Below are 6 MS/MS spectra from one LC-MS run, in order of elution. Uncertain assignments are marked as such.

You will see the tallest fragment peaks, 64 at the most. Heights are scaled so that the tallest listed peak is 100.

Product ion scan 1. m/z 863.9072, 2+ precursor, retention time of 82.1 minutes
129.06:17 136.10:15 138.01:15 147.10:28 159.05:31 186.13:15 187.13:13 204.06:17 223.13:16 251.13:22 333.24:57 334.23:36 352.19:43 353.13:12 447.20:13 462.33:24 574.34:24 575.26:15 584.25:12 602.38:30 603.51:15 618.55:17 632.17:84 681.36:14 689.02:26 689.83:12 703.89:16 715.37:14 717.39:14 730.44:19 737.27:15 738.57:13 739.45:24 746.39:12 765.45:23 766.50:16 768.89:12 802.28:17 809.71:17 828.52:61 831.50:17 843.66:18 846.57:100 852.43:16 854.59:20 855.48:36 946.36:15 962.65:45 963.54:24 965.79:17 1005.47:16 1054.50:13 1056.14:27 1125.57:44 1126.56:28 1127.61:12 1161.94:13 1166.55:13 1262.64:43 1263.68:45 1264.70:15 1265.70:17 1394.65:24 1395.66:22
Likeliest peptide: SYTIHYSEQGVEWK
Estimated confidence: confident, 99%
Peak labels: y1-H2O 129.06, immonium Y 136.10, y1 147.10, immonium W 159.05, a2 223.13, b2 251.13, y2 333.24, b3 352.19, b3 isotope 353.13, b4-H2O 447.20, y3 462.33, a5 574.34, b5-H2O 584.25, b5 602.38, b5 isotope 603.51, y10++ 632.17, y6 746.39, b6 765.45, b7 852.43, y8 962.65, y8 isotope 963.54, y9 1125.57, y9 isotope 1126.56, b10 1166.55, y10 1262.64, b11 1265.70, b12 1394.65, b12 isotope 1395.66

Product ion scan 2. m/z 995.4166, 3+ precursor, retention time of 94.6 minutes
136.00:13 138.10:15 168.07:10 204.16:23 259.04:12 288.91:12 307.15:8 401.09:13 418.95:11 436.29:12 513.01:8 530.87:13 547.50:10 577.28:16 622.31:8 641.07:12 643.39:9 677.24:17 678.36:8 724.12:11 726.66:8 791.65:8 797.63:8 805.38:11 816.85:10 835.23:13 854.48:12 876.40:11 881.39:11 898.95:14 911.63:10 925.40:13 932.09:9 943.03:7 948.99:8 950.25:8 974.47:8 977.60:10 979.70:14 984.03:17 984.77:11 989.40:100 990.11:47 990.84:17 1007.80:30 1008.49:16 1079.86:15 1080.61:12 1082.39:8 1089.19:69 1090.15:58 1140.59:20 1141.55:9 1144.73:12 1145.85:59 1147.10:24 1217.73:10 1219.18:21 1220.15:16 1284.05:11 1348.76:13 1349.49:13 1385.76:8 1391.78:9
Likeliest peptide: QC[Carbamidomethyl]EEFIYGGC[Carbamidomethyl]EGNQNRFESLEEC[Carbamidomethyl]K with an M+1 precursor
Estimated confidence: probable, 85%
Peak labels: immonium Y 136.00, y2 307.15, b3-NH3 401.09, y3 436.29, b5-NH3 677.24, y18+++ 726.66, y7-H2O 876.40, precursor-H2O+++ 989.40, y17++ 1007.80, y18++ 1089.19, y19++ 1145.85, y20++ 1219.18, y21++ 1284.05

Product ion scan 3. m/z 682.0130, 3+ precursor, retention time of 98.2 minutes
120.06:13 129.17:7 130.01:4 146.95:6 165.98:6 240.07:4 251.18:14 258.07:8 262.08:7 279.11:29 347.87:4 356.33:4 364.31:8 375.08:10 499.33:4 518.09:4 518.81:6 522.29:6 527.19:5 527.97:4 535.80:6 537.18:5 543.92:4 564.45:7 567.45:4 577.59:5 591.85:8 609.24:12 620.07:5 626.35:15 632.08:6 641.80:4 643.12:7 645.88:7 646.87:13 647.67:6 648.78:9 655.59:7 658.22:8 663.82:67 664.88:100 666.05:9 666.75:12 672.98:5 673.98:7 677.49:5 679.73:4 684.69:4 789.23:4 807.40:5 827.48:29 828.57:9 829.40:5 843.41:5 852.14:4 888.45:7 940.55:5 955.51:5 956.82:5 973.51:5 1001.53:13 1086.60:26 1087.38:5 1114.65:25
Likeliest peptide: YSLYWSKSDPVPPFISR with an M+2 precursor
Estimated confidence: possible, 60%
Peak labels: immonium F 120.06, b2 251.18, b3 364.31, y3 375.08, y4 522.29, b4 527.19, b11++ 663.82, y12++ 664.88, y10 1114.65

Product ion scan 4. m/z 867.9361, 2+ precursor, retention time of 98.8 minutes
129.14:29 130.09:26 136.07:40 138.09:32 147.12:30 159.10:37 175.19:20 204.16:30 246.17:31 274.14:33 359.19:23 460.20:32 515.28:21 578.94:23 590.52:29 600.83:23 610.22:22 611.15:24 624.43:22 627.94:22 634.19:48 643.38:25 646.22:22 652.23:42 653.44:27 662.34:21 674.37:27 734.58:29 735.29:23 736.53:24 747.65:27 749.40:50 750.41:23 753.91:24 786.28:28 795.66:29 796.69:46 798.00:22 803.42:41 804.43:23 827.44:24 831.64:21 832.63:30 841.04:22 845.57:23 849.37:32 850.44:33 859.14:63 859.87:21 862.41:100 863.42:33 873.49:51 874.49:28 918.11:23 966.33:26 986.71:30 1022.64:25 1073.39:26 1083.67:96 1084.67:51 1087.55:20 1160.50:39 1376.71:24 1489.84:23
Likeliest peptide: [Formyl]-GVGWSHPLPQC[Carbamidomethyl]EIVK
Estimated confidence: likely, 75%
Peak labels: y1-H2O 129.14, y1 147.12, immonium W 159.10, y2 246.17, y3 359.19, b5 515.28, y10++ 611.15, b11++ or a6 624.43, b6 652.23, y12++ 747.65, b7 749.40, b7 isotope 750.41, precursor-H2O++ 859.14, b8 862.41, b8 isotope 863.42, y7 873.49, y7 isotope 874.49, y8 986.71, y9 1083.67, y9 isotope 1084.67, b10 1087.55, b12 1376.71, b13 1489.84

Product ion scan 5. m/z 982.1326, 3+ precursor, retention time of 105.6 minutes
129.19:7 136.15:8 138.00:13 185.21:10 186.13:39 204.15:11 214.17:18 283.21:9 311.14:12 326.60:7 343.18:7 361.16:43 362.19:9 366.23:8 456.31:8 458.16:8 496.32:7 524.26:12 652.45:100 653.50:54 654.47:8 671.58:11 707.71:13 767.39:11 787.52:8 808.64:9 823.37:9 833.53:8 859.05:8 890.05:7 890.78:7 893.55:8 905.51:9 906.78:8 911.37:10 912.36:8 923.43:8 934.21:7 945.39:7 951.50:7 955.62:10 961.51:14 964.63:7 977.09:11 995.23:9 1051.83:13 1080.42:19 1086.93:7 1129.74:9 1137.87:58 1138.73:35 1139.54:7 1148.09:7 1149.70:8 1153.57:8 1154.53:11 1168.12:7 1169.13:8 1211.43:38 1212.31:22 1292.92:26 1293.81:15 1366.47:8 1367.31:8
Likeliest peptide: NVM[Oxidation]YFNGNSDASTIKEN[Deamidated]QFDPPIVAR
Estimated confidence: possible, 45%
Also possible: NVM[Oxidation]YFN[Deamidated]GNSDASTIKENQFDPPIVAR (unlikely, 20%); NVM[Oxidation]YFNGNSDASTIKENQ[Deamidated]FDPPIVAR (unlikely, 20%); NVM[Oxidation]YFNGN[Deamidated]SDASTIKENQFDPPIVAR (unlikely, 10%)
Peak labels (top candidate): immonium Y 136.15, a2 186.13, b2 214.17, b3-H2O 343.18, b3 361.16, b3 isotope 362.19, a4 496.32, b4 524.26, y6 652.45, y6 isotope 653.50, y7 or b6-H2O 767.39, y24+++ 911.37, y17++ 951.50, y18++ 995.23, y19++ 1051.83, y20++ or b19-H2O++ 1080.42, y21++ 1137.87, y22++ 1211.43, y23++ 1292.92

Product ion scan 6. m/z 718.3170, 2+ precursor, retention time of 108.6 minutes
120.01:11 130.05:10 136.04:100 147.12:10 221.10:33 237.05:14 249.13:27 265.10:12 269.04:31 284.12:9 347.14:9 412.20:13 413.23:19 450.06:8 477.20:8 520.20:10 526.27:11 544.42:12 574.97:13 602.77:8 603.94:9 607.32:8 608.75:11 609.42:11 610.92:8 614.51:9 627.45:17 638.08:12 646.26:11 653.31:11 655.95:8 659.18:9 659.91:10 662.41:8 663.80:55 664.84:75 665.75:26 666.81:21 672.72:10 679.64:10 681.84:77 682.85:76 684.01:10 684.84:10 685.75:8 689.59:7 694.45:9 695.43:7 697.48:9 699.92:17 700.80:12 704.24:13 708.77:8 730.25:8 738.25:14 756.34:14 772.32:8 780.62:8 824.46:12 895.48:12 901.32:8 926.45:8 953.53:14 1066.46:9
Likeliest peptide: TFYEPGEEITYS
Estimated confidence: confident, 99%
Peak labels: immonium F 120.01, immonium Y 136.04, a2 221.10, b2 249.13, y2 269.04, b3 412.20, b5 638.08, b7 824.46, y8 895.48, b8 953.53, b9 1066.46

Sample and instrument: Taxonomy: Homo sapiens. Sample conditions: material: neuron-derived exosomes from blood plasma; extract: L1CAM immunocapture, S-trap tryptic digest. The sample was digested using trypsin. Note that the data were acquired on Orbitrap Fusion with HCD fragmentation. Low-resolution MS/MS; allow 0.5 m/z on fragment masses.